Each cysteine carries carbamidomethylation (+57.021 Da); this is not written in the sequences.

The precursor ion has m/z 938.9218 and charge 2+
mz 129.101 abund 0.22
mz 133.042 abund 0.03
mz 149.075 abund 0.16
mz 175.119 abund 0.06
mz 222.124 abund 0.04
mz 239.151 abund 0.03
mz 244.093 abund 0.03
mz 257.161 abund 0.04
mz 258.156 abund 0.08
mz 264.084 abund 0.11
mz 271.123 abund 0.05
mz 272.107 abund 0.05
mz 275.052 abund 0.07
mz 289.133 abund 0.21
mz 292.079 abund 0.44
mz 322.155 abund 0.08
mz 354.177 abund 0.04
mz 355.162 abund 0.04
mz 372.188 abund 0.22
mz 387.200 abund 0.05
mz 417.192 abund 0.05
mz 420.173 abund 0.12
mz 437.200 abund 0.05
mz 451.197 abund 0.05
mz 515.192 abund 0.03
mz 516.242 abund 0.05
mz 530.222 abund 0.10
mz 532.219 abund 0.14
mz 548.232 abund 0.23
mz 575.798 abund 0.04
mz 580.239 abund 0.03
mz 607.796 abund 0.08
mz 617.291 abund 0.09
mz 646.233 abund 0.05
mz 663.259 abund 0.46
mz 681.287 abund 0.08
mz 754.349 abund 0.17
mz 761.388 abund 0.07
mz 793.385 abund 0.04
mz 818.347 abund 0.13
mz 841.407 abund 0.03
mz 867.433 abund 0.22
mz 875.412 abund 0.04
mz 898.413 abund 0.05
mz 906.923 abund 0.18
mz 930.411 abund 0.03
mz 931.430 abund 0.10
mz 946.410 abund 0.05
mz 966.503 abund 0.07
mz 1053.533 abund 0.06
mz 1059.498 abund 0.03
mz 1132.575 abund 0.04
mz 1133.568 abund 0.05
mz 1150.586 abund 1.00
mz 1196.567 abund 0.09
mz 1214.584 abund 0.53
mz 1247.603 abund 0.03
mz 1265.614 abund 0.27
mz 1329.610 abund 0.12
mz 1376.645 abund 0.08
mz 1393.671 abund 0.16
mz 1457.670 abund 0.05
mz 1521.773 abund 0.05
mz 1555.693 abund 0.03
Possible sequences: {"MCKQDPSVLHTEEM(ox)R": "99%"}
PTMs: oxidation on M14
Mass error: +0.7 ppm
Neutral mass: 1875.829 Da
Order taken from the database: M1-C2, P6-V8
Explained peaks:
133.042	Imm-C(cam)
175.119	y1
244.093	int. QD
257.161	int. KQ
258.156	y2-CH4SO
264.084	a2
289.133	int. CK
292.079	b2
322.155	y2
372.188	int. KQD
387.200	y3-CH4SO
417.192	int. CKQ
420.173	b3
451.197	y3
516.242	y4-CH4SO
530.222	b4-H2O
532.219	int. CKQD
548.232	b4
575.798	y10-CH4SO++
580.239	y4
607.796	y10++
617.291	y5-CH4SO
646.233	b5-NH3
663.259	b5
681.287	y5
754.349	y6-CH4SO
761.388	y13-CH4SO++
793.385	y13++
818.347	y6
867.433	y7-CH4SO
906.923	precursor-CH4SO++
930.411	precursor-NH3++
931.430	y7
946.410	b8
966.503	y8-CH4SO
1053.533	y9-CH4SO
1059.498	b9
1150.586	y10-CH4SO
1214.584	y10
1265.614	y11-CH4SO
1329.610	y11
1393.671	y12-CH4SO
1457.670	y12
1521.773	y13-CH4SO
1555.693	b13

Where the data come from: The sample material stems from Homo sapiens. Sample details: clinical group: histologically normal; time: fetal; material: liver; extract: basic reversed-phase peptide fractionation; method: basic reversed-phase fractionation, LTQ Orbitrap Elite; fraction: 16. Cleaved with trypsin. MS/MS fragmentation: HCD.